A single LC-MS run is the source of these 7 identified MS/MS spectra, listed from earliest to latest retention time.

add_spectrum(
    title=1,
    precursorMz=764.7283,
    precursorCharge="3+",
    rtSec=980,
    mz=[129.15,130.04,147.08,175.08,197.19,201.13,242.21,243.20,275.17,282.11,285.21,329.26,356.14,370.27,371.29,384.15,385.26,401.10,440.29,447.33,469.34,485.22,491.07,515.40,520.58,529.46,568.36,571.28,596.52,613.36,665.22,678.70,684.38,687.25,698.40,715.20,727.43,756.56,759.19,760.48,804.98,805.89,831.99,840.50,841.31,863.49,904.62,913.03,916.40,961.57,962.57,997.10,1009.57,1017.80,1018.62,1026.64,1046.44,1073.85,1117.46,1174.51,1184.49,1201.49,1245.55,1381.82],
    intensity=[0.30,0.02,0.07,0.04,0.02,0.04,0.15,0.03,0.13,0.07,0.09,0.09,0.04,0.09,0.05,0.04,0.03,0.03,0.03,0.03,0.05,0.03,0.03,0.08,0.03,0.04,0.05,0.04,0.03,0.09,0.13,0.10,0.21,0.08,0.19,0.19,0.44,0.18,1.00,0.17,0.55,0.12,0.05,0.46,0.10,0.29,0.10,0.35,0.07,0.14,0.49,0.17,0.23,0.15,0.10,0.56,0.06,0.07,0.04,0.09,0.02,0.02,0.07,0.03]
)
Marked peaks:
- 129.15: y1-H2O
- 147.08: y1
- 201.13: b2
- 275.17: y2
- 282.11: b3-H2O
- 485.22: b5
- 613.36: b6
- 665.22: y19^3
- 684.38: b7
- 698.40: y20^3
- 727.43: y21^3
- 756.56: y14^2
- 804.98: y15^2
- 840.50: y16^2
- 904.62: y17^2
- 916.40: b18^2
- 961.57: y18^2
- 997.10: y19^2
- 1009.57: b20^2
- 1046.44: y20^2
- 1073.85: b21^2
- 1381.82: b14
Sequence: LSVANKAPGTEGQQHQANGEKK
Confidence: 0.99
Modifications: none
Monoisotopic mass: 2291.1618 Da
Organism: Mus musculus
Order taken from the database: G9-Q14, H15-N18, G19-E20

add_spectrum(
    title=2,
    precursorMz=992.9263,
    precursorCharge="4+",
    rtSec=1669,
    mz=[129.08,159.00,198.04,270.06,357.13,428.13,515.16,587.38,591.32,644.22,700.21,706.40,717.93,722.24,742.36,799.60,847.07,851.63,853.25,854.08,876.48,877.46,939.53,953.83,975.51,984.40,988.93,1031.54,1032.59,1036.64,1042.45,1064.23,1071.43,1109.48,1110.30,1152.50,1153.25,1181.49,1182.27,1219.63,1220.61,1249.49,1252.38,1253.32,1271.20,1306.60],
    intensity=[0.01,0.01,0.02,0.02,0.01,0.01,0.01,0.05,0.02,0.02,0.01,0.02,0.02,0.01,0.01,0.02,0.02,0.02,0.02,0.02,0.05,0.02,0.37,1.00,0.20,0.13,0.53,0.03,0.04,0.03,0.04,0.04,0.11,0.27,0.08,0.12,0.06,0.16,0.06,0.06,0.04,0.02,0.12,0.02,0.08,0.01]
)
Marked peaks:
- 591.32: y5
- 717.93: y13^2
- 876.48: y16^2
- 1031.54: y9-H2O
- 1042.45: y29^3
- 1064.23: y19^2
- 1071.43: y30^3
- 1109.48: b22^2 or y31^3
- 1152.50: y32^3
- 1181.49: y33^3
- 1219.63: y34^3
- 1271.20: y36^3
Sequence: ASGPDSENSETSTHATAAKEMDTSEKGEADLDDQSSNR
Confidence: 0.90
Modifications: none
Monoisotopic mass: 3967.6733 Da
Organism: Mus musculus
Order taken from the database: A1-S2, G3-P4, E7-N8, E10-K19, E20-D22, T23-E25, K26-D33, Q34-R38

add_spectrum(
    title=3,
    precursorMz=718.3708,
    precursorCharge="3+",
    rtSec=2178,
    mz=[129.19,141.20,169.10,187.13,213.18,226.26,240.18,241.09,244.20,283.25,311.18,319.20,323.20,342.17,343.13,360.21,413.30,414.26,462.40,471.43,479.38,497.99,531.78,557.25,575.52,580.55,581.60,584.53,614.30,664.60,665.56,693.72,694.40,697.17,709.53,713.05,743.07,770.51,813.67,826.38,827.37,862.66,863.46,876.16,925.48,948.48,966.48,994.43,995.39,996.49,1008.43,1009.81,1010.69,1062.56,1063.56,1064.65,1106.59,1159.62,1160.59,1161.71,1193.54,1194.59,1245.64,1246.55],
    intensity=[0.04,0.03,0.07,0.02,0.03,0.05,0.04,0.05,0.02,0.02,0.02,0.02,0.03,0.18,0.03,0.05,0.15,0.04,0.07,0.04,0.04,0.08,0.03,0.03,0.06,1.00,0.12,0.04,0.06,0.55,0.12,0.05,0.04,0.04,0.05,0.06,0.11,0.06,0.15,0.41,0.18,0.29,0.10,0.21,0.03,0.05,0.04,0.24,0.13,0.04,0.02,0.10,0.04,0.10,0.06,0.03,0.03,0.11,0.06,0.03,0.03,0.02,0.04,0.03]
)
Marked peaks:
- 360.21: a4
- 531.78: y9^2
- 580.55: y10^2
- 614.30: b6
- 664.60: y12^2
- 770.51: y14^2
- 826.38: b8
- 827.37: b8+i
- 948.48: y8-NH3
- 994.43: b10
- 995.39: b10+i
- 1062.56: y9
- 1063.56: y9+i
- 1159.62: y10
- 1160.59: y10+i
Sequence: SGRSPEPDPAPPKETLTFAR
Confidence: 0.90
Modifications: none
Monoisotopic mass: 2152.0913 Da
Organism: Mus musculus
Order taken from the database: S1-E6, P7-D8, P9-A10, P12-R20

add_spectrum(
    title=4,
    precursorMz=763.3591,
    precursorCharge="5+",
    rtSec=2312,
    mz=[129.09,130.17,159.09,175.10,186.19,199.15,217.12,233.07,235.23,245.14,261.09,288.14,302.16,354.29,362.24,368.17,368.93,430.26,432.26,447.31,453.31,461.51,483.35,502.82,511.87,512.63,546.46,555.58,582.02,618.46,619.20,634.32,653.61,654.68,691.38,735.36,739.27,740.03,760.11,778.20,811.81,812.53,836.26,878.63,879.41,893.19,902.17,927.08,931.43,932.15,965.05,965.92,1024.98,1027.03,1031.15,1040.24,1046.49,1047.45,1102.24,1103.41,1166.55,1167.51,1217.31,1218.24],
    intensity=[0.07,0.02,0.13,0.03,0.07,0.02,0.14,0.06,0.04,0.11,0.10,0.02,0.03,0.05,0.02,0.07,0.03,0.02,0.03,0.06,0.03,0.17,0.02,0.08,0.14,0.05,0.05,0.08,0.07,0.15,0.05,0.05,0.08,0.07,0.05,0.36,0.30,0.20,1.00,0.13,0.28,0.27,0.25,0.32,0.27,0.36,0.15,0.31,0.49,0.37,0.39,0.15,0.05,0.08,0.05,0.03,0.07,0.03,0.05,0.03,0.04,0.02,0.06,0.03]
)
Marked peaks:
- 159.09: immonium W
- 175.10: y1
- 217.12: a2
- 245.14: b2
- 302.16: b3
- 368.17: b7^2
- 430.26: b4
- 432.26: y4
- 461.51: b8^2
- 483.35: b5-H2O
- 511.87: b9^2
- 555.58: b10^2
- 618.46: y6
- 634.32: b12^2
- 735.36: b7
- 760.11: p-H2O^5
- 778.20: y23^3
- 811.81: y24^3
- 878.63: y26^3 or y17^2
- 902.17: y27^3
- 927.08: y18^2
- 931.43: y10
- 965.05: y29^3
- 1027.03: y30^3
- 1031.15: y20^2
- 1046.49: y11
- 1047.45: y11+i
- 1102.24: y22^2
- 1166.55: y23^2
- 1217.31: y24^2
Sequence: DEGKAPHWTSASLTEAAAHPHSPEMKDQGGAGEGLSR
Confidence: 0.99
Modifications: none
Monoisotopic mass: 3811.7609 Da
Organism: Mus musculus
Order taken from the database: D1-E2, A5-H7, A11-S12, A18-H19, P20-K26, Q28-A31, G32-E33, G34-S36

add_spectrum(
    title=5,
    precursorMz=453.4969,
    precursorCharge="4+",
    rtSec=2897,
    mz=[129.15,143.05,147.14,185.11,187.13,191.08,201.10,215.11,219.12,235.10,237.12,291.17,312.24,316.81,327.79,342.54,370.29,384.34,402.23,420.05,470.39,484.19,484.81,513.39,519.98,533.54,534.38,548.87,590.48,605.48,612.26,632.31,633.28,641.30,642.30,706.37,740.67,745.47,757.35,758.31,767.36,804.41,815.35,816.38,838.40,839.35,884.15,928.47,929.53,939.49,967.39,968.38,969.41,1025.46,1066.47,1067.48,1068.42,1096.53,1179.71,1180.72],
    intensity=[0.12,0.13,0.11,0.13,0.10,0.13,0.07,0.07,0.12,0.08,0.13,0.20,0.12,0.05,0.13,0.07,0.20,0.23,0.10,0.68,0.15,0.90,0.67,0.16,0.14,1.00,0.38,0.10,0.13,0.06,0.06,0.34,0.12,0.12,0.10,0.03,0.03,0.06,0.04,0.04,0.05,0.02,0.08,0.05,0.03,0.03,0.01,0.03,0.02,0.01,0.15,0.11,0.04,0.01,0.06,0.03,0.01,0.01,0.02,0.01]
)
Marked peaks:
- 129.15: y1-H2O
- 147.14: y1
- 291.17: y3
- 316.81: y6^2
- 327.79: b6^2
- 384.34: b7^2
- 402.23: y4-H2O
- 420.05: y4 or b8^2
- 484.19: b9^2
- 533.54: b10^2
- 590.48: b11^2
- 632.31: y6
- 633.28: y6+i
- 745.47: y7
- 767.36: b7
- 838.40: b8
- 967.39: b9
- 968.38: b9+i
- 1066.47: b10
- 1067.48: b10+i
- 1179.71: b11
- 1180.72: b11+i
Sequence: SRTHDGLAEVLVLEGSK
Confidence: 0.99
Modifications: none
Monoisotopic mass: 1809.9585 Da
Organism: Mus musculus
Order taken from the database: S1-G6, V12-E14, G15-S16

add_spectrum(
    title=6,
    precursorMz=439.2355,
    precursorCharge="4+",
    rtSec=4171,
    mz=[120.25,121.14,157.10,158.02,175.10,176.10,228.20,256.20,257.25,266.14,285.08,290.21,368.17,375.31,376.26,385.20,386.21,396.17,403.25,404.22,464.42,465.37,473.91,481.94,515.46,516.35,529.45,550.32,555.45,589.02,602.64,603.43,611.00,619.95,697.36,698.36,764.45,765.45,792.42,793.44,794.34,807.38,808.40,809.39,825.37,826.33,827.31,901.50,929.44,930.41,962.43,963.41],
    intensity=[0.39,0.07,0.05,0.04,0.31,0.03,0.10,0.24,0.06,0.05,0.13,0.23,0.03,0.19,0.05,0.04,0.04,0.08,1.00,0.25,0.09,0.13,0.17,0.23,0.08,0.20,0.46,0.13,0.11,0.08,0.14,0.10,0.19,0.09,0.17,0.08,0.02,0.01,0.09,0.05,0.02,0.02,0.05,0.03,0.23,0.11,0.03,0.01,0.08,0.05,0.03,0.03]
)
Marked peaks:
- 120.25: immonium F
- 157.10: y1-H2O
- 175.10: y1
- 228.20: a2
- 256.20: b2
- 290.21: y2
- 375.31: a3
- 403.25: y3 or b3
- 465.37: b7^2
- 481.94: y7^2
- 516.35: b4
- 529.45: b8^2
- 550.32: y4
- 555.45: y8^2
- 602.64: b9^2
- 611.00: y9-H2O^2
- 619.95: y9^2
- 697.36: y5
- 698.36: y5+i
- 792.42: b6
- 793.44: b6+i
- 807.38: y6-H2O
- 808.40: y6-NH3
- 809.39: y6-NH3+i
- 825.37: y6
- 826.33: y6+i
- 929.44: b7
- 930.41: b7+i
- 962.43: y7
- 963.41: y7+i
Sequence: RVFLEFHQFFLDR
Confidence: 0.99
Modifications: none
Monoisotopic mass: 1752.9100 Da
Organism: Mus musculus
Order taken from the database: R1-V2, F3-L4, F10-L11

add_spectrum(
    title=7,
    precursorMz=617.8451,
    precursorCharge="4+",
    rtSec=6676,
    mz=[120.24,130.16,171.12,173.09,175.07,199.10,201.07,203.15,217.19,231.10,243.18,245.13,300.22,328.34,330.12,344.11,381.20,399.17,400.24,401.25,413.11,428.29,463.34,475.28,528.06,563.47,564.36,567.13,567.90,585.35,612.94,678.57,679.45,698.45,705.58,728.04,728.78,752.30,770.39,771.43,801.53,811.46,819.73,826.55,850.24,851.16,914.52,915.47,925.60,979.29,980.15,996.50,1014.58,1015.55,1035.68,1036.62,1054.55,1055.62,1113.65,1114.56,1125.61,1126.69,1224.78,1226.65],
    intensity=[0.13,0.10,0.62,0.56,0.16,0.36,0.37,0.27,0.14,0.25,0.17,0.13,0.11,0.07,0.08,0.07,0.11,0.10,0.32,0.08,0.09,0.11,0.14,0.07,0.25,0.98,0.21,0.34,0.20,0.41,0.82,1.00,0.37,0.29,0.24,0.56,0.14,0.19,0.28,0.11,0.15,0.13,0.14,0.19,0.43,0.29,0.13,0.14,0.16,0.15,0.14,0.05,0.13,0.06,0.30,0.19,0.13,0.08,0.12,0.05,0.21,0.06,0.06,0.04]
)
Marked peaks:
- 171.12: a2
- 175.07: y1
- 199.10: b2
- 201.07: y3^2
- 300.22: b3
- 381.20: b4-H2O
- 399.17: b4
- 400.24: y3
- 401.25: y3+i
- 463.34: y8^2
- 563.47: y10^2
- 567.13: y15^3
- 585.35: y5
- 612.94: y11^2
- 678.57: y12^2
- 698.45: y6
- 728.04: y13^2
- 770.39: b7
- 771.43: b7+i
- 801.53: y14^2
- 811.46: y7
- 850.24: y15^2
- 914.52: y16^2
- 925.60: y8
- 979.29: y17^2
- 996.50: b9-H2O
- 1014.58: b9
- 1015.55: b9+i
- 1035.68: y18^2
- 1054.55: y9
- 1055.62: y9+i
- 1113.65: b10
- 1114.56: b10+i
- 1125.61: y10
- 1224.78: y11
- 1226.65: b11-H2O
Sequence: VVTVLEEPFVMVAENILGQPKR
Confidence: 0.99
Modifications: none
Monoisotopic mass: 2467.3509 Da
Organism: Mus musculus
Order taken from the database: G18-Q19, P20-K21

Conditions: In terms of species, the sample is from Mus musculus. The study maps proteins that bind the glutamate receptor delta-1 (GluD1) at developing synapses, to explain how it organises inhibitory synapses. GluD1 was immunoprecipitated from synaptic membrane fractions of postnatal day 15 mouse brains in three independent replicates, each compared with a control pull-down using total rabbit IgG. Conditions of this sample: strain: Swiss; material: brain synaptic membrane fraction; time: postnatal day 15; extract: immunoprecipitation, on-bead tryptic digest. The sample was digested using trypsin. MS/MS on Orbitrap Fusion Lumos, fragmentation by HCD. Fragments were measured at unit resolution, so match them within 0.5 m/z.